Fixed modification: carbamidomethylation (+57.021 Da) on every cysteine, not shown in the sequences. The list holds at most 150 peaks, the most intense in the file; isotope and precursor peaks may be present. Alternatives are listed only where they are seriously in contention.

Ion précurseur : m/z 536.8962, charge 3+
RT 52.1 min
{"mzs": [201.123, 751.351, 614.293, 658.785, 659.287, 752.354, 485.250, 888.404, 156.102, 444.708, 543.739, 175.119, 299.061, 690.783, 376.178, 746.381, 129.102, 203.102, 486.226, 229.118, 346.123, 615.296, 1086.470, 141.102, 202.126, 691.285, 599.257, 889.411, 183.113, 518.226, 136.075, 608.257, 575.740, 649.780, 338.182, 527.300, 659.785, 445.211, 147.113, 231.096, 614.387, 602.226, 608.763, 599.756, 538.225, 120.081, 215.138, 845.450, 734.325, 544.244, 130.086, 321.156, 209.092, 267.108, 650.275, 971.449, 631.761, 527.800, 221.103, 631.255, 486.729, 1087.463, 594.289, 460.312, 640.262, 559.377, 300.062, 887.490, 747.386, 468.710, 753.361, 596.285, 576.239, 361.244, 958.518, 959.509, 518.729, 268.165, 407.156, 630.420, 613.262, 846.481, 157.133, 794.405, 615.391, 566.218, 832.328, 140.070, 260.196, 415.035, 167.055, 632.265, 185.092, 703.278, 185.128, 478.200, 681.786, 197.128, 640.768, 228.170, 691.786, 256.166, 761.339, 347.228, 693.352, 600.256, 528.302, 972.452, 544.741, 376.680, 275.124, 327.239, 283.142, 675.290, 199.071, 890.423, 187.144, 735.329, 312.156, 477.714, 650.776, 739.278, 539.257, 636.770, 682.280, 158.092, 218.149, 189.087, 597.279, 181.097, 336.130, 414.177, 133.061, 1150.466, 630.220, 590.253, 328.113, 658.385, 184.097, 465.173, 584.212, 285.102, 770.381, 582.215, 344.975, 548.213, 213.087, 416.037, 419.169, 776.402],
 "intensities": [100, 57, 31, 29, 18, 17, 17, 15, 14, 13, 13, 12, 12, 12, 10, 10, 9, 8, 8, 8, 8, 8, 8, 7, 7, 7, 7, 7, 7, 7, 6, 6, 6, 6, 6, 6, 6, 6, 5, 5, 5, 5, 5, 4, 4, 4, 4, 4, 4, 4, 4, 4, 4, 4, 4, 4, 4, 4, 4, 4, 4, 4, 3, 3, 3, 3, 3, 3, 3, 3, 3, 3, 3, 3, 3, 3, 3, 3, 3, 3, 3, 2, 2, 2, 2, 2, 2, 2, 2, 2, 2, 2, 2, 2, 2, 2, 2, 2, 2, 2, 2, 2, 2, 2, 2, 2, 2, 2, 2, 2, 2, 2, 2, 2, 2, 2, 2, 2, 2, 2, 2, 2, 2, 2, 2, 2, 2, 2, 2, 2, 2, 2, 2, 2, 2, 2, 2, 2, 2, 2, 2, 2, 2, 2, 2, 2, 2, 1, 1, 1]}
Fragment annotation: 201.123 [a2] | 751.351 [y5] | 614.293 [y4] | 658.785 [y10-CH4SO(2+)] | 659.287 [y10-CH4SO(2+) 13C] | 752.354 [y5 13C] | 485.250 [y3] | 888.404 [y6] | 444.708 [y6(2+)] | 543.739 [y8-CH4SO(2+)] | 175.119 [y1] | 690.783 [y10(2+)] | 376.178 [y5(2+)] | 203.102 [internal-TE-CO] | 486.226 [y7-CH4SO(2+)] | 229.118 [b2] | 346.123 [internal-TED] | 615.296 [y4 13C] | 1086.470 [y8-CH4SO] | 202.126 [a2 13C] | 691.285 [y10(2+) 13C] | 889.411 [y6 13C] | 518.226 [y7(2+)] | 136.075 [immonium Y] | 608.257 [y9-CH4SO(2+)] | 575.740 [y8(2+)] | 338.182 [y2] | 659.785 [y10-CH4SO(2+) 13C2] | 445.211 [y6(2+) 13C] | 231.096 [internal-TE] | 608.763 [y9-CH4SO(2+) 13C] | 120.081 [immonium F] | 215.138 [internal-IT] | 734.325 [y5-NH3] | 544.244 [y8-CH4SO(2+) 13C] | 321.156 [y2-NH3] | 267.108 [internal-HE] | 971.449 [y7-CH4SO] | 631.761 [y9-H2O(2+) 13C] | 631.255 [y9-H2O(2+)] | 486.729 [y7-CH4SO(2+) 13C] | 640.262 [y9(2+)] | 753.361 [y5 13C2] | 596.285 [y4-H2O] | 576.239 [y8(2+) 13C] | 518.729 [y7(2+) 13C] | 632.265 [y9-H2O(2+) 13C2] | 681.786 [y10-H2O(2+)] | 197.128 [internal-IT-H2O] | 640.768 [y9(2+) 13C] | 691.786 [y10(2+) 13C2] | 972.452 [y7-CH4SO 13C] | 544.741 [y8-CH4SO(2+) 13C2] | 376.680 [y5(2+) 13C] | 275.124 [internal-HH] | 187.144 [internal-IT-CO] | 735.329 [y5-NH3 13C] | 312.156 [b3-H2O] | 158.092 [y1-NH3] | 414.177 [internal-HEF] | 1150.466 [y8] | 328.113 [internal-TED-H2O] | 285.102 [internal-M[+15.9949]H] | 213.087 [internal-TE-H2O]
Leading candidate: DITEDM[+15.9949]HHEFYR, probability 99%
PTMs: oxidation on M6
Formula: C69H97N19O24S
Calculated mass: 1607.6675 Da
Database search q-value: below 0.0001
Order not fixed by the main ion series: D1-I2

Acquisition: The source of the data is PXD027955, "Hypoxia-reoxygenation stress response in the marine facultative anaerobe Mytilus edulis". Origin (species): Mytilus edulis. Conditions of this sample: material: digestive gland mitochondria; extract: phosphoprotein enrichment; treatment: hypoxia-reoxygenation (10 min anoxia, 15 min reoxygenation). The peptides come from proteins digested with trypsin. For these measurements the instrument was Q Exactive.